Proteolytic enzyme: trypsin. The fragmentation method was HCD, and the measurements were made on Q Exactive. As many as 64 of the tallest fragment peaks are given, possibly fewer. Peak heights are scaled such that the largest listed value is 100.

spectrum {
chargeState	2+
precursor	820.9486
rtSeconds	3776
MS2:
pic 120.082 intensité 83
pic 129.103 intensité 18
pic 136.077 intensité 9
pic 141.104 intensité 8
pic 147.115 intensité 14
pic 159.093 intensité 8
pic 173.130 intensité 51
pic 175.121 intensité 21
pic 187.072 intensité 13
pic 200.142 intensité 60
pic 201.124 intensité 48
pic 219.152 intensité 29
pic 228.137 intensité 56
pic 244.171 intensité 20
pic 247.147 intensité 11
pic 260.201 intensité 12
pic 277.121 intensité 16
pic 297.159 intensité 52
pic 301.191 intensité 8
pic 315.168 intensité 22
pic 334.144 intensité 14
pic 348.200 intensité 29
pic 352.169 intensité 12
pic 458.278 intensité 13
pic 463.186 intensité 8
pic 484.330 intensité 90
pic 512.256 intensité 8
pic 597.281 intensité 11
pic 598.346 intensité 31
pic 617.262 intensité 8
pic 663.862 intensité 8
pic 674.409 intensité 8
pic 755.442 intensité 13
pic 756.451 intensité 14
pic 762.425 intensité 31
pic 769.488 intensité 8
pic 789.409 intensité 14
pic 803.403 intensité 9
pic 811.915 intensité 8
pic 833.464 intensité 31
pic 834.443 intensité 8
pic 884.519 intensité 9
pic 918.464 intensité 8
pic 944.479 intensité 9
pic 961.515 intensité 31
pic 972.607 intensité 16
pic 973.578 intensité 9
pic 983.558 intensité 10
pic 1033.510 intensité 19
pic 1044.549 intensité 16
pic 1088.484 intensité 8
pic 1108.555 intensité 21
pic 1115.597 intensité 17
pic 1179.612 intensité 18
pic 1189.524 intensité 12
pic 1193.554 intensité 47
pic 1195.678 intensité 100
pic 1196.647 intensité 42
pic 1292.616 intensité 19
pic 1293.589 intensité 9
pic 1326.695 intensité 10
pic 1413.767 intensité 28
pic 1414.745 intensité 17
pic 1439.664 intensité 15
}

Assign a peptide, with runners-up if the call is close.
NISMPDVDLNLKGPK - firm

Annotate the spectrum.
| m/z | ion |
|---|---|
| 129.103 | y1-H2O |
| 147.115 | y1 |
| 200.142 | a2 |
| 228.137 | b2 |
| 244.171 | y2 |
| 297.159 | b3-H2O |
| 301.191 | y3 |
| 315.168 | b3 |
| 598.346 | y11++ |
| 663.862 | y12++ |
| 769.488 | y7 |
| 884.519 | y8 |
| 1195.678 | y11 |
| 1326.695 | y12 |
| 1413.767 | y13 |

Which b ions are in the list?
b2 and b3.

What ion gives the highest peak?
m/z: 1195.678 | Ion: y11 | Description: the last 11 residues (PDVDLNLKGPK), charge 1+

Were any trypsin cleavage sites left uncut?
The missed-cleavage count is 1, with no cut after K12.